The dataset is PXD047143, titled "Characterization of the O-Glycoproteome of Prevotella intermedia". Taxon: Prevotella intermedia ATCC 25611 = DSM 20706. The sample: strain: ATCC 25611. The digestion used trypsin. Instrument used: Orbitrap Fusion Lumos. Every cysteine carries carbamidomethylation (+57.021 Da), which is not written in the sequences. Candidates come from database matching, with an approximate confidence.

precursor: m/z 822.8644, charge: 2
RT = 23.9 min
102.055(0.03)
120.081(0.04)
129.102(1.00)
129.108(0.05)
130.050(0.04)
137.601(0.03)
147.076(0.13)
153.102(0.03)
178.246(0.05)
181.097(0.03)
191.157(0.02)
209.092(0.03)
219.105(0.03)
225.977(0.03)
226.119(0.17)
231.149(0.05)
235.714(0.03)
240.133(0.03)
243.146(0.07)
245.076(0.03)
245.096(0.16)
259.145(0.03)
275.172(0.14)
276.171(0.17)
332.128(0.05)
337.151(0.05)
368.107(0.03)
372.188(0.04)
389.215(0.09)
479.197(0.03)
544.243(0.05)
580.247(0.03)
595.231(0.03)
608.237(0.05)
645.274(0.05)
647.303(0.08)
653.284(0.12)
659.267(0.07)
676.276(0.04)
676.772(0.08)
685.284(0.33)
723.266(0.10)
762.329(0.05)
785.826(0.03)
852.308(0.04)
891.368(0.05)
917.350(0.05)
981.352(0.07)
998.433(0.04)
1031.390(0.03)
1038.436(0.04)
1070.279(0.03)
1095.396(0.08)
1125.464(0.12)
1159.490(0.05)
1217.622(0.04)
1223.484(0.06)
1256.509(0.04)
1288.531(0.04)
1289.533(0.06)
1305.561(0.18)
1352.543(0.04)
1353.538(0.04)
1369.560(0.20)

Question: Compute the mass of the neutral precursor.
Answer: Subtract 1.00728 from the m/z and multiply the result by 2: 1643.714 Da.

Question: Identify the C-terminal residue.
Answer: Q, that is, glutamine.

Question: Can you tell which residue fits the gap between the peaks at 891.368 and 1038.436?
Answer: The step is 147.068; phenylalanine (F) has residue mass 147.068 and matches it.

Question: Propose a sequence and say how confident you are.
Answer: FKPM(+15.99)SFEDEENKQ
Est. probability: 95%

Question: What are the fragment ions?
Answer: 685.284: y11++, 1369.560: y11, 1305.561: y11-CH4SO, 276.171: b2, 275.172: y2, 147.076: y1, 1125.464: y9, 653.284: y11-CH4SO++, 723.266: int. PM(+15.99)SFED, 389.215: y3, 676.772: b11-H2O++, 647.303: y5, 891.368: y7, 608.237: int. PM(+15.99)SFE, 762.329: y6, 332.128: int. PM(+15.99)S, 1256.509: b10, 1353.538: b11-NH3, 120.081: F immonium, 130.050: y1-NH3, 676.276: y11-H2O++, 1038.436: y8, 1352.543: b11-H2O, 372.188: y3-NH3, 998.433: b8, 479.197: int. PM(+15.99)SF, 259.145: b2-NH3, 102.055: E immonium

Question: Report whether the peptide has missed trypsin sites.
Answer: Yes, 1: after K12.

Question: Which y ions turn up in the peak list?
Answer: y1, y2, y3, y5, y6, y7, y8, y9 and y11.